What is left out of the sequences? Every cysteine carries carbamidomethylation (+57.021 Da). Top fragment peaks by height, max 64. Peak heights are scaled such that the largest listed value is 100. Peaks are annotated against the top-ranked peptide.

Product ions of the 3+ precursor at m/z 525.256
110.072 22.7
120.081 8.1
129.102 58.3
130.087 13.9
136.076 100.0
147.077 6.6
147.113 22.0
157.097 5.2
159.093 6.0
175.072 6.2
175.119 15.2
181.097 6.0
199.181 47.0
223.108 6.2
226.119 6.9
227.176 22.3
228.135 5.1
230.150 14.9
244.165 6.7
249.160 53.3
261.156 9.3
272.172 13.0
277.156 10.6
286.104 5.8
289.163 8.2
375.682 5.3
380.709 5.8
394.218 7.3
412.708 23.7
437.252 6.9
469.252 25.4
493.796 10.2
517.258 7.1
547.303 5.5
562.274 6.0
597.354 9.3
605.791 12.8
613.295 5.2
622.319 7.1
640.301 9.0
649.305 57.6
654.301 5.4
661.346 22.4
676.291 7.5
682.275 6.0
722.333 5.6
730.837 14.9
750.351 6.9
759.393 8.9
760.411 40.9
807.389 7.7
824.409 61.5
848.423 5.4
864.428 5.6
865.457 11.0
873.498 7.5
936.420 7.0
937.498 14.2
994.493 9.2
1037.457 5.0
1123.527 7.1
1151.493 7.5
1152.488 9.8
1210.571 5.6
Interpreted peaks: 147.113 -> y1, 261.156 -> y2, 622.319 -> y5, 865.457 -> y7, 994.493 -> y8, 1123.527 -> y9, 562.274 -> y9(2+), 1210.571 -> y10, 605.791 -> y10(2+), 649.305 -> y11(2+), 730.837 -> y12(2+), 277.156 -> b2, 129.102 -> y1-H2O, 130.087 -> y1-NH3, 760.411 -> y6-H2O, 380.709 -> y6-H2O(2+), 848.423 -> y7-NH3, 640.301 -> y11-H2O(2+), 722.333 -> y12-NH3(2+), 249.160 -> a2, 147.077 -> int(SS-CO), 175.072 -> int(SS), 136.076 -> Y immonium
Proposed sequence: LYSSEESRPYTNK
P(correct): 0.99
Mods: none | Molecular formula: C68H104N18O25 | Calculated mass: 1572.7420 Da | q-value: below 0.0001 | Taxon: Homo sapiens | Stretches of unproven order: S7-R8, P9-T11

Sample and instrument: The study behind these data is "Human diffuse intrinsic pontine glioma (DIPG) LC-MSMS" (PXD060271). Sample from Homo sapiens. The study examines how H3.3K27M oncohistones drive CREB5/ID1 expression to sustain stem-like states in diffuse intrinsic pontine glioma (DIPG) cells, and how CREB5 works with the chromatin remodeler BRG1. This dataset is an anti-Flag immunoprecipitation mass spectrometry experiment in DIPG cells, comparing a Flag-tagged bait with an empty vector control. Proteolytic enzyme: trypsin. The measurements used Q Exactive HF as the mass spectrometer and HCD for fragmentation.